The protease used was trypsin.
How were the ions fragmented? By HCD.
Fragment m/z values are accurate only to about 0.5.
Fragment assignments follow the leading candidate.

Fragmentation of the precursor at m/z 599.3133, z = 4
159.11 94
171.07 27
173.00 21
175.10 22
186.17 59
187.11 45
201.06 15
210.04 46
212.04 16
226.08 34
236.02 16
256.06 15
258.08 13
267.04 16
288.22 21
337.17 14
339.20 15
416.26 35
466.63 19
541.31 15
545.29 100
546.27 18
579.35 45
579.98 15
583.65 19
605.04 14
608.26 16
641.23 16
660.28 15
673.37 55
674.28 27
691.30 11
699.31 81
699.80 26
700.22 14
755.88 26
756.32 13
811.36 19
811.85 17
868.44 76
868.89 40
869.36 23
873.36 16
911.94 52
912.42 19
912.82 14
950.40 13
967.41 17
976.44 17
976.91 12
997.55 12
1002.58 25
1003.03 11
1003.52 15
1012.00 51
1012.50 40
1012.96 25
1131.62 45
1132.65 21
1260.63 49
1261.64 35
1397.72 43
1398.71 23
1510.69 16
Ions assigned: 175.10: y1, 288.22: y2, 416.26: y3, 545.29: y4, 673.37: y5, 337.17: y5(2+), 873.36: y7, 1002.58: y8, 1131.62: y9, 1260.63: y10, 1397.72: y11, 699.31: y11(2+), 466.63: y11(3+), 1510.69: y12, 755.88: y12(2+), 868.44: y14(2+), 579.35: y14(3+), 911.94: y15(2+), 608.26: y15(3+), 976.44: y16(2+), 1012.00: y17(2+), 997.55: b9, 1003.03: y17-H2O(2+), 256.06: b2-NH3, 641.23: b6-H2O, 546.27: y4 isotope, 674.28: y5 isotope, 1132.65: y9 isotope, 1261.64: y10 isotope, 1398.71: y11 isotope
Putative peptide: K[Carbamidomethyl]SVAESPQLHEEESLKEQLR (confidence 0.40); or [Carbamidomethyl]-KSVAESPQLHEEESLKEQLR (confidence 0.30)
The peaks do not settle the modification site.